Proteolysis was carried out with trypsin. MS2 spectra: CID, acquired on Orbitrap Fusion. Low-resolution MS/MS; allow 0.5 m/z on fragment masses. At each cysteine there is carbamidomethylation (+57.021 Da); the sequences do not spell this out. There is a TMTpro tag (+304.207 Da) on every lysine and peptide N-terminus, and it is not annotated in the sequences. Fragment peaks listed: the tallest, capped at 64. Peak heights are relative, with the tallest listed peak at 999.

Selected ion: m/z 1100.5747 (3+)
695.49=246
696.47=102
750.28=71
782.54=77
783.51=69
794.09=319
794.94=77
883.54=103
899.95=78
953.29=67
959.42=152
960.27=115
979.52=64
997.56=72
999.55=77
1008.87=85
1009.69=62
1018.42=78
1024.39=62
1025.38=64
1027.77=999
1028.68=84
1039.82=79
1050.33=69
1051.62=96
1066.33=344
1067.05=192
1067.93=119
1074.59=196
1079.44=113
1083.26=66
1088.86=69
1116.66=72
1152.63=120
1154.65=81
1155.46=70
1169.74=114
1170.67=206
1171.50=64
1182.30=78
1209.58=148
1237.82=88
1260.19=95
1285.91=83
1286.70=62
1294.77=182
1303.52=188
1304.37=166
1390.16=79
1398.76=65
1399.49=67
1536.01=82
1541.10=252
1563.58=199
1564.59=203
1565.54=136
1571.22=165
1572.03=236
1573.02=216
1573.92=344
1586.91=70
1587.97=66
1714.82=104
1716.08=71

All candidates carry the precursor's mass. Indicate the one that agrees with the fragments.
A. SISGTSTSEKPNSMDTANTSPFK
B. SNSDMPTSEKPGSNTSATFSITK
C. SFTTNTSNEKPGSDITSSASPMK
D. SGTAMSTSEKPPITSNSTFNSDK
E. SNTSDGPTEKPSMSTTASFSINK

A

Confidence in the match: high
Labelled peaks:
695.49: y3 +PFK
782.54: y4 +S
883.54: y5 +T
997.56: y6 +N
1169.74: y8 +TA
750.28: b5
1025.38: b8 +STS
1154.65: b9 +E
1586.91: b10 +K
794.09: b10++
1008.87: b14++
1066.33: b15++ +D
1116.66: b16++ +T
1209.58: b18++ +AN
1303.52: b20++ +TS
979.52: y6-H2O
1051.62: y7-NH3
999.55: b14-H2O++
696.47: y3 13C
1155.46: b9 13C
1587.97: b10 13C